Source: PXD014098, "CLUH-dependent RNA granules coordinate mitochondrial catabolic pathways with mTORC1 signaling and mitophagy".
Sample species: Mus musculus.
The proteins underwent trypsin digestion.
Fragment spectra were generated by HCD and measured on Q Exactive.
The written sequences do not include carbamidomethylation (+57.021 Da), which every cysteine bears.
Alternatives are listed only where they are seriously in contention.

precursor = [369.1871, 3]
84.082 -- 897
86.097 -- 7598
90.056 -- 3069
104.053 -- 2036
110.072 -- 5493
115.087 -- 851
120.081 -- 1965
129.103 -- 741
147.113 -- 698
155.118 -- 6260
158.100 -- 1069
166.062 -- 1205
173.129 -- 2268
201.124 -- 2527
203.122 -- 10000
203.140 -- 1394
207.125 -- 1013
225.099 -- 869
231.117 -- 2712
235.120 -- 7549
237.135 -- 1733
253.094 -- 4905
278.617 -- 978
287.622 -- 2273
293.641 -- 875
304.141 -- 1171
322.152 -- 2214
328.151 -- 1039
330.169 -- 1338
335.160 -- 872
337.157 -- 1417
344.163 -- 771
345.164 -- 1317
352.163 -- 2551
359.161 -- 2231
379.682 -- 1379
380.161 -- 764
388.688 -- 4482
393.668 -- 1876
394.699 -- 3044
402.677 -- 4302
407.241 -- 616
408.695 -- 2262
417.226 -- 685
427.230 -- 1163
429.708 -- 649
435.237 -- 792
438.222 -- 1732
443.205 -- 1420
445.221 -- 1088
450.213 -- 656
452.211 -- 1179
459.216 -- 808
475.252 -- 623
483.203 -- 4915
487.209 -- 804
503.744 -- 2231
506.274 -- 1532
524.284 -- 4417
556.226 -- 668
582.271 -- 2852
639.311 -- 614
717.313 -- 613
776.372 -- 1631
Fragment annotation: 90.056 [y1], 203.140 [y2], 427.230 [y4], 524.284 [y5], 639.311 [y6], 776.372 [y7], 388.688 [y7(2+)], 438.222 [y8(2+)], 503.744 [y9(2+)], 231.117 [b2], 582.271 [b5], 408.695 [b7(2+)], 452.211 [b8(2+)], 506.274 [y5-H2O], 379.682 [y7-H2O(2+)], 443.205 [b8-H2O(2+)], 203.122 [a2], 173.129 [internal SL-CO], 201.124 [internal SL], 207.125 [internal PH-CO], 225.099 [internal HS], 235.120 [internal PH], 237.135 [internal VH], 253.094 [internal HD], 304.141 [internal PHS-H2O], 322.152 [internal PHS], 352.163 [internal VHD], 435.237 [internal PHSL], 483.203 [internal MVHD], 487.209 [internal HDPH], 86.097 [imm(L/I)], 104.053 [imm(M)], 110.072 [imm(H)]
Proposed peptide: VMVHDPHSLA
Certainty: 99%
Could also be: none close
Mods: none | Formula: C48H76N14O14S | Calculated mass: 1104.5386 Da | Mass error: +0.8 ppm | Backbone bonds with an ion: 9 of 9 | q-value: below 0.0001 | Measured neutral mass: 1104.539 Da | Order taken from the database: none